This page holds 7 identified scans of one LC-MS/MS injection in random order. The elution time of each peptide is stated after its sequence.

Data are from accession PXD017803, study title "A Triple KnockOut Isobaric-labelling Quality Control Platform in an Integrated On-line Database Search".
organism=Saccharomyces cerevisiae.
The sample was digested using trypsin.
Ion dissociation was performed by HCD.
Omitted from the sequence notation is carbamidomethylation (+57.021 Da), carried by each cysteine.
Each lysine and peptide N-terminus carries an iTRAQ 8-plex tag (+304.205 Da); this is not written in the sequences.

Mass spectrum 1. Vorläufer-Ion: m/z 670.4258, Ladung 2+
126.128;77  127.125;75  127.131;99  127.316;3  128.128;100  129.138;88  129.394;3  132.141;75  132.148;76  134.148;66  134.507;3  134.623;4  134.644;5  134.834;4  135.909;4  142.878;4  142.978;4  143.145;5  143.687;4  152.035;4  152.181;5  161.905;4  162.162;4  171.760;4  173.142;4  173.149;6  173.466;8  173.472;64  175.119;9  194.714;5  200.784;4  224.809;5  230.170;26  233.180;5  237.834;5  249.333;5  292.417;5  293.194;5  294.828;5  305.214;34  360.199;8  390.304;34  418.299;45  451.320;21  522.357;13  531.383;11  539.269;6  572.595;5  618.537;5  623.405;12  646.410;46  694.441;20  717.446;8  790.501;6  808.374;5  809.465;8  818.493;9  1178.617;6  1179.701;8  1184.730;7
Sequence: LLDATAK
Est. probability: 0.99
Identified fragments: 305.214 whole tag; 390.304 a1; 418.299 b1; 451.320 y1; 522.357 y2; 531.383 b2; 623.405 y3; 646.410 b3; 694.441 y4; 717.446 b4; 790.501 a5; 809.465 y5; 818.493 b5
Recorded at 16.5 min

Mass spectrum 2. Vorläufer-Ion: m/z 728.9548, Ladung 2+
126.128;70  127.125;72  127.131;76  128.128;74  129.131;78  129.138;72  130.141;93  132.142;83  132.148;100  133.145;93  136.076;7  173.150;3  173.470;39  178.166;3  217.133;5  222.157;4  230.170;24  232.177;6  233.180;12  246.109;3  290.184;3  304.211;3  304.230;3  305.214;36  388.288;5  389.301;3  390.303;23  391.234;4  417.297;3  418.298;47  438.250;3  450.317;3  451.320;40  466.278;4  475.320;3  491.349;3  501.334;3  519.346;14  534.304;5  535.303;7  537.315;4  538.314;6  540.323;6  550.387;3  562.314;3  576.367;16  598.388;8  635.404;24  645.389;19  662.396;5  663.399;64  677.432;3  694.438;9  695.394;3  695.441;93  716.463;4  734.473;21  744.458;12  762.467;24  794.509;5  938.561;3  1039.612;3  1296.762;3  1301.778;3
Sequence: LTGSVPFK
Est. probability: 0.99
Identified fragments: 246.109 TGS internal; 305.214 whole tag; 390.303 a1; 418.298 b1; 451.320 y1; 491.349 a2; 501.334 b2-H2O; 519.346 b2; 576.367 b3; 598.388 y2; 635.404 a4; 645.389 b4-H2O; 663.399 b4; 677.432 y3-H2O; 695.441 y3; 734.473 a5; 744.458 b5-H2O; 762.467 b5; 794.509 y4; 938.561 y6; 1039.612 y7
Recorded at 23.2 min

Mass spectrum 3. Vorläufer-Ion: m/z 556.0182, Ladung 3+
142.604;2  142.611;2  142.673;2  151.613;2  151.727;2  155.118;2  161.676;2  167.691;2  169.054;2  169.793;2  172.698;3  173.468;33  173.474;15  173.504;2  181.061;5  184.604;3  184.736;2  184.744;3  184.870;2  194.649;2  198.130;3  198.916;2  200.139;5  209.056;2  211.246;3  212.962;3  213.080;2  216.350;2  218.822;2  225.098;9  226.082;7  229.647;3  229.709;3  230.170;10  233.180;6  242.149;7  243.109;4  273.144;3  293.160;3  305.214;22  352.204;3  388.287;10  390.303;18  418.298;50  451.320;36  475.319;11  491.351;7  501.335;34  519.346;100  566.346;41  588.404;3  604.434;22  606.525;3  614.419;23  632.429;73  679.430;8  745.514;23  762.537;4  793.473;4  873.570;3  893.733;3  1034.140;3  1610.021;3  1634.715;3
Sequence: LTILQNLDK
Est. probability: 0.99
Identified fragments: 242.149 LQ internal; 243.109 QN internal; 305.214 whole tag; 390.303 a1; 418.298 b1; 451.320 y1; 491.351 a2; 501.335 b2-H2O; 519.346 b2; 566.346 y2; 604.434 a3; 614.419 b3-H2O; 632.429 b3; 679.430 y3; 745.514 b4; 793.473 y4; 873.570 b5
Recorded at 36.4 min

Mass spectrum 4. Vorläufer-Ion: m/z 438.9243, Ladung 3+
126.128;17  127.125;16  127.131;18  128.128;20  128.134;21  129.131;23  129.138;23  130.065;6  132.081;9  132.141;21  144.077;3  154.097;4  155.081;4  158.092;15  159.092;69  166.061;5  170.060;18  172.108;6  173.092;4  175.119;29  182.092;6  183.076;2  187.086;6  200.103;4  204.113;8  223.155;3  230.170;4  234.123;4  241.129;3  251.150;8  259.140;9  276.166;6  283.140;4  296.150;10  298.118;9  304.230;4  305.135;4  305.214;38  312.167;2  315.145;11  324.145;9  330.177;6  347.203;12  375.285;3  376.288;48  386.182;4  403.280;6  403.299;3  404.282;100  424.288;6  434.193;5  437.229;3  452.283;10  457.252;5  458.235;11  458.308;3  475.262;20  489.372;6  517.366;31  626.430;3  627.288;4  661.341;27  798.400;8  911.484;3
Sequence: VIHWQATR
Est. probability: 0.99
Identified fragments: 155.081 AT-H2O internal; 158.092 y1-NH3; 159.092 imm W; 172.108 QA-CO internal; 173.092 AT internal; 175.119 y1; 200.103 QA internal; 223.155 IH-CO internal; 251.150 IH internal; 259.140 y2-NH3; 276.166 y2; 296.150 HW-CO internal; 305.214 whole tag; 315.145 WQ internal; 324.145 HW internal; 330.177 y3-NH3; 347.203 y3; 376.288 a1; 386.182 WQA internal; 404.282 b1; 437.229 IHW internal; 457.252 y4-H2O; 458.235 y4-NH3; 475.262 y4; 489.372 a2; 517.366 b2; 626.430 a3; 661.341 y5; 798.400 y6; 911.484 y7
Recorded at 7.0 min

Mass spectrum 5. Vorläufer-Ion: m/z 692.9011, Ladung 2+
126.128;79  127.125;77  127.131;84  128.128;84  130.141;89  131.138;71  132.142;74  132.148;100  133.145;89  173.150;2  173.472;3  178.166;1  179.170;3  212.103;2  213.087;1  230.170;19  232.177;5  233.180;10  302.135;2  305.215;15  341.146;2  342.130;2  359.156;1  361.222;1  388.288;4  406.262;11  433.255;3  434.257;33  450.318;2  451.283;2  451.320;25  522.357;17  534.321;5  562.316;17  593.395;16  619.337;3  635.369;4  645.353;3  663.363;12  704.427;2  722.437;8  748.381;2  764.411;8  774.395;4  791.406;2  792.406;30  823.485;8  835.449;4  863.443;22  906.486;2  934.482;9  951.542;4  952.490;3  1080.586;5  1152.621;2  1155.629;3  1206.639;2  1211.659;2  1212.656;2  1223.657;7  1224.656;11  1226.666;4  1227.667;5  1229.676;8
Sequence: EQTEAAK
Est. probability: 0.99
Identified fragments: 302.135 TEA internal; 305.215 whole tag; 341.146 QTE-H2O internal; 359.156 QTE internal; 406.262 a1; 434.257 b1; 451.320 y1; 522.357 y2; 534.321 a2; 562.316 b2; 593.395 y3; 635.369 a3; 645.353 b3-H2O; 663.363 b3; 704.427 y4-H2O; 722.437 y4; 764.411 a4; 774.395 b4-H2O; 792.406 b4; 823.485 y5; 835.449 a5; 863.443 b5; 906.486 a6; 934.482 b6; 951.542 y6
Recorded at 3.7 min

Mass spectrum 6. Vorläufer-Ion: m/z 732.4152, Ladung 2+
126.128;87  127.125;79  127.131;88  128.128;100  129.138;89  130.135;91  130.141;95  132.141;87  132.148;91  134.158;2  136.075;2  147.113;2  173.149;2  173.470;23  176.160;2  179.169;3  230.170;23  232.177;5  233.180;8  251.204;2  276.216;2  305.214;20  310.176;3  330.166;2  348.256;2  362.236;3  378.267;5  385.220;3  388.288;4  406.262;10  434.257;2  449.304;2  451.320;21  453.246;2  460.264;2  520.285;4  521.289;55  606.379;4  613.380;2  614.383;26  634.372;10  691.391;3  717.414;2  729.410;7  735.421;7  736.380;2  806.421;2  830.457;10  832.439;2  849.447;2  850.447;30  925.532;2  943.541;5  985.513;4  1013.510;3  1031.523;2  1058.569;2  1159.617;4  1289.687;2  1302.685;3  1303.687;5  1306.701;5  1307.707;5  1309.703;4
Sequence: TDITDYK
Est. probability: 0.99
Identified fragments: 136.075 imm Y; 305.214 whole tag; 378.267 a1; 406.262 b1; 451.320 y1; 521.289 b2; 606.379 a3; 614.383 y2; 634.372 b3; 717.414 b4-H2O; 729.410 y3; 735.421 b4; 830.457 y4; 832.439 b5-H2O; 850.447 b5; 925.532 y5-H2O; 943.541 y5; 985.513 a6; 1013.510 b6; 1058.569 y6
Recorded at 10.9 min

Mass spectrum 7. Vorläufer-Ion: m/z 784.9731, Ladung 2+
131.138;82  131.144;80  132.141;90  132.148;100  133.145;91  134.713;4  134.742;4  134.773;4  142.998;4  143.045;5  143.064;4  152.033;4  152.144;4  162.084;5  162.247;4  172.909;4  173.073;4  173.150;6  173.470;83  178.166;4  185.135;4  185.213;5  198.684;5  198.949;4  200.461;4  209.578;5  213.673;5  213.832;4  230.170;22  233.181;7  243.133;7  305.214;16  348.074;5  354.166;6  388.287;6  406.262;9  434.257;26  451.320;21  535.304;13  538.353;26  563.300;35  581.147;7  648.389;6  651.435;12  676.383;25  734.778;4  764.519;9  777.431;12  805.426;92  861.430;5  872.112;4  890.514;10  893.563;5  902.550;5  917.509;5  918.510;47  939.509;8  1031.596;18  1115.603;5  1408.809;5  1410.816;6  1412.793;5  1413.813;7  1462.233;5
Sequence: EELELISK
Est. probability: 0.99
Identified fragments: 305.214 whole tag; 406.262 a1; 434.257 b1; 451.320 y1; 535.304 a2; 538.353 y2; 563.300 b2; 648.389 a3; 651.435 y3; 676.383 b3; 764.519 y4; 777.431 a4; 805.426 b4; 890.514 a5; 893.563 y5; 918.510 b5; 1031.596 b6
Recorded at 24.1 min